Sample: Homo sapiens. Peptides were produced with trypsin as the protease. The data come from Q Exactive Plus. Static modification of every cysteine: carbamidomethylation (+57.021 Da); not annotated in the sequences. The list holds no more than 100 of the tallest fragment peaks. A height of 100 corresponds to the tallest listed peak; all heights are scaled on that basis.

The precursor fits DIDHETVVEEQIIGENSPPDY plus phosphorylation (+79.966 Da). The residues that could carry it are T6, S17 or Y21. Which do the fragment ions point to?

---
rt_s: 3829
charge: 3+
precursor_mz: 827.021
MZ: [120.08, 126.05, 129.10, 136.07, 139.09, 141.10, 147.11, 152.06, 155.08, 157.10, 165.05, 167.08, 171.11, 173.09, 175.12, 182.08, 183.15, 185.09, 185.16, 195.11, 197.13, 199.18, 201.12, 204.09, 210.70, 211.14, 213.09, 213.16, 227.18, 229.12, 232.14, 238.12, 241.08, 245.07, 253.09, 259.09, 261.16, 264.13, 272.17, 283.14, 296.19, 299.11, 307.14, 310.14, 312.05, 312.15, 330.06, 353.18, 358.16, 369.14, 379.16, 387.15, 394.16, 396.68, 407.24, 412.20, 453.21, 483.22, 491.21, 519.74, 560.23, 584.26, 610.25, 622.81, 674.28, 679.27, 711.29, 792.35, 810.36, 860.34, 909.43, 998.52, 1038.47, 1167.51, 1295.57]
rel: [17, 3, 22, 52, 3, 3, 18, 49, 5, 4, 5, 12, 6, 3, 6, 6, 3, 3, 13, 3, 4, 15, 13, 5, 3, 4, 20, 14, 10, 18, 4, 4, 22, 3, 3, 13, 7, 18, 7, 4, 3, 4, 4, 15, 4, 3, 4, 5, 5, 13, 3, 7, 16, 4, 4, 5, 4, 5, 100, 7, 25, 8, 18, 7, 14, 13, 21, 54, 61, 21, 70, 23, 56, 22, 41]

Result: site S17, DIDHETVVEEQIIGENS[Phospho]PPDY. A modification at S17 accounts for y1 at 182.08, y3 at 394.16 and y4 at 491.21, whereas one at Y21 does not. S17, not T6, is consistent with b7 at 810.36, b8 at 909.43 and b9 at 1038.47.

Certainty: 99%
Explained peaks: y4 = 491.21, b8 = 909.43, b7 = 810.36, b9 = 1038.47, b7-H2O = 792.35, b11 = 1295.57, y5-H3PO4 = 560.23, b10 = 1167.51, int. EE-H2O = 241.08, y8-H3PO4 = 860.34, b6 = 711.29, int. PD = 213.09, b2 = 229.12, b5 = 610.25, y3 = 394.16, int. PPD = 310.14, int. II-CO = 199.18, y6-H3PO4 = 674.28, int. EEQ-H2O = 369.14, int. EE = 259.09, a2 = 201.12, int. II = 227.18, b10++ = 584.26, int. EEQ = 387.15, b9++ = 519.74, y1 = 182.08, int. IG = 171.11, int. VEE = 358.16, b7-H2O++ = 396.68, int. DH = 253.09, int. PP = 195.11, int. PD-CO = 185.09